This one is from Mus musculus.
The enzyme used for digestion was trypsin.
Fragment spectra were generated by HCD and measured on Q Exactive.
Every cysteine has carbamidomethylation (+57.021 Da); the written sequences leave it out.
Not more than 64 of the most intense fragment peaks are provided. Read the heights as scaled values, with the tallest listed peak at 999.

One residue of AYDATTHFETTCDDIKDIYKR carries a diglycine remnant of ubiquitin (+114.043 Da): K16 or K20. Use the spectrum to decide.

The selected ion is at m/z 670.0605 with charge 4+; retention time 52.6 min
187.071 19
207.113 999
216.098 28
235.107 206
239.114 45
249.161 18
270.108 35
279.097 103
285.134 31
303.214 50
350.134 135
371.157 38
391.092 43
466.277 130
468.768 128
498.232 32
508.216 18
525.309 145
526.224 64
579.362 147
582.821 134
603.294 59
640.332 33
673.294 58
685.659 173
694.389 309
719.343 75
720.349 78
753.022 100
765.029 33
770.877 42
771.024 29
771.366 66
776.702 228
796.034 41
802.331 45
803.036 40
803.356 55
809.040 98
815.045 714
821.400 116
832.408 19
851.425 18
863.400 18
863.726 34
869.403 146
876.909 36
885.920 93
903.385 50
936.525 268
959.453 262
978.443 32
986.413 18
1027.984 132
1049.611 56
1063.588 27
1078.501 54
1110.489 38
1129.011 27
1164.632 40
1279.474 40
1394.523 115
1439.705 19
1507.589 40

The peptide is AYDATTHFETTCDDIK[+114.0429]DIYKR; the site is K16. Checked against y3 at 466.277, y4 at 579.362 and y5 at 694.389: K16 fits, no fit for K20.

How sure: 99%
Ion assignments:
| m/z | ion |
|---|---|
| 207.113 | a2 |
| 815.045 | y19(3+) |
| 694.389 | y5 |
| 936.525 | y6 |
| 959.453 | y14(2+) |
| 776.702 | y18(3+) |
| 235.107 | b2 |
| 685.659 | y15(3+) |
| 579.362 | y4 |
| 869.403 | y20(3+) |
| 525.309 | y7(2+) |
| 350.134 | b3 |
| 582.821 | y8(2+) |
| 1027.984 | y15(2+) |
| 466.277 | y3 |
| 468.768 | y6(2+) |
| 821.400 | y12(2+) |
| 279.097 | internal-YD |
| 753.022 | y17(3+) |
| 885.920 | y13(2+) |
| 720.349 | y10(2+) |
| 719.343 | y16(3+) |
| 1049.611 | y7 |
| 1078.501 | y16(2+) |
| 303.214 | y2 |
| 239.114 | internal-TH |
| 391.092 | internal-CDD |
| 770.877 | y11(2+) |
| 1164.632 | y8 |
| 876.909 | y13-18(2+) |
| 640.332 | y9(2+) |
| 285.134 | internal-HF |
| 1439.705 | y10 |
| 187.071 | internal-DA |